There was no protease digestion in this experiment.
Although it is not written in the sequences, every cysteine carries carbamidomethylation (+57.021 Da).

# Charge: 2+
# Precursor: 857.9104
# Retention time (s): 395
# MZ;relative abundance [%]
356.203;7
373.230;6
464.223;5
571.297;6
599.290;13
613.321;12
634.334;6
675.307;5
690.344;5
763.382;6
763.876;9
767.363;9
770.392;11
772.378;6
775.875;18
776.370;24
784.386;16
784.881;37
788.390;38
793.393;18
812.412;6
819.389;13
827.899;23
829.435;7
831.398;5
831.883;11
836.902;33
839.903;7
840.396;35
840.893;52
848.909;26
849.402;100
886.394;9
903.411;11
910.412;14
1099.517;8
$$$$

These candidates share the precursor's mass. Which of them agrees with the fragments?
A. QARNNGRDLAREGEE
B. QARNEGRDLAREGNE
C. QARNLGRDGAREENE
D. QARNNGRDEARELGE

The answer is B.

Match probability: 0.99
Peak identities:
356.203: b3+
464.223: b8++
571.297: a5+
599.290: b5+
634.334: b11++
675.307: y6+
690.344: b12-NH3++
775.875: b14-NH3++
776.370: b14-NH3++ iso1
784.386: b14++
784.881: y14-H2O++
788.390: y7+
812.412: b7+
848.909: parent-H2O++
849.402: parent-NH3++
886.394: y8-NH3+
903.411: y8+
910.412: b8-NH3+
1099.517: y10-NH3+